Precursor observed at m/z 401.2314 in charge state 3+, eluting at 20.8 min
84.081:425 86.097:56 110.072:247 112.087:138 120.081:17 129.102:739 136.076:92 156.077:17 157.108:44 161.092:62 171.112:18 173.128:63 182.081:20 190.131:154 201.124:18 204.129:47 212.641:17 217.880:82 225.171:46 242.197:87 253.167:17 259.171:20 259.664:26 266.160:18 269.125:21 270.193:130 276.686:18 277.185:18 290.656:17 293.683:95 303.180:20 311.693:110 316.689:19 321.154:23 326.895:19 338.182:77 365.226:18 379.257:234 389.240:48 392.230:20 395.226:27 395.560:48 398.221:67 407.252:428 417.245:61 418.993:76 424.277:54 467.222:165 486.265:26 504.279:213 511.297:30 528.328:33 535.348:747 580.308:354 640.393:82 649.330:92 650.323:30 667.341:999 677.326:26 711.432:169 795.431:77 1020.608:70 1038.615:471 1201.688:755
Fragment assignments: y5 = 667.341, b4 = 535.348, b3 = 407.252, imm. K-NH3 = 84.081, y4 = 580.308, imm. H = 110.072, a3 = 379.257, y3 = 467.222, imm. R-NH3 = 112.087, b2 = 270.193, b5++ = 311.693, imm. Y = 136.076, y5-H2O = 649.330, a2 = 242.197, y6 = 795.431, y2 = 338.182, b8 = 1020.608, y6++ = 398.221, int. SI-CO = 173.128, imm. L/I = 86.097, prec-NH3+++ = 395.560, b3-H2O = 389.240, b3++ = 204.129, y5-NH3 = 650.323, prec-H2O+++ = 395.226, int. SIER = 486.265, b4-NH3++ = 259.664, y2-NH3 = 321.154, b5-NH3++ = 303.180, b4-H2O++ = 259.171, y1 = 182.081, int. HK = 266.160, int. SI = 201.124, y4++ = 290.656, b2-NH3 = 253.167
Candidate sequences:
- RIHKSIERY, probability 99%
Molecular formula: C53H88N18O14
Precursor error: -0.3 ppm
Protein: Myotubularin-related protein 9 (MTMR9, Q96QG7)
Protein's organism: Homo sapiens
Order not fixed by the main ion series: R1-I2

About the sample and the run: Sample organism: Homo sapiens. Conditions of this sample: extract: MHC class I immunoprecipitated peptides. The peptides went into the measurement without being digested by a protease. Data acquired on orbitrap.